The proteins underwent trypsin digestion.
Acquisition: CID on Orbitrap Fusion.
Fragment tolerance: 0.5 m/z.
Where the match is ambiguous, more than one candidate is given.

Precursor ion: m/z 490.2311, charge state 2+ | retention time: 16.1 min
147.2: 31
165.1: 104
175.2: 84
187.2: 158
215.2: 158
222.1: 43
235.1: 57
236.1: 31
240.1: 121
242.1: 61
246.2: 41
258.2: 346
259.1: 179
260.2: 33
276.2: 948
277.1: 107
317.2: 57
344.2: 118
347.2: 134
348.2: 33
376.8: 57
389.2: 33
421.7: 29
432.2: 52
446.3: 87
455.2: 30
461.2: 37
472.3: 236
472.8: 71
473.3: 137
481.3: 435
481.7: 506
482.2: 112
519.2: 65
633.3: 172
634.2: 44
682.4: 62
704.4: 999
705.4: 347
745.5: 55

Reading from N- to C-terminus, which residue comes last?
Arginine, written R.

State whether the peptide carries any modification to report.
No, there is none to report.

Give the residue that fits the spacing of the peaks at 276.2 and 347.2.
A difference of 71.0 is observed; it matches alanine (A), residue mass 71.0.

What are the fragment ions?
704.4 y7, 276.2 b2, 481.3 precursor-H2O^2+, 705.4 y7 13C, 258.2 b2-H2O, 633.3 y6, 347.2 b3, 175.2 y1, 519.2 y5, 317.2 y3, 432.2 y4, 634.2 y6 13C, 246.2 y2, 461.2 b4

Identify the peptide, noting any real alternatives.
1. FQANSDAAR - 0.99

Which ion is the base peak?
The ion at m/z 704.4 is y7, corresponding to the last 7 residues (ANSDAAR), charge 1+.

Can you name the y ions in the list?
y1, y2, y3, y4, y5, y6 and y7.

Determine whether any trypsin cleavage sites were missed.
No site was missed.

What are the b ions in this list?
b2, b3 and b4.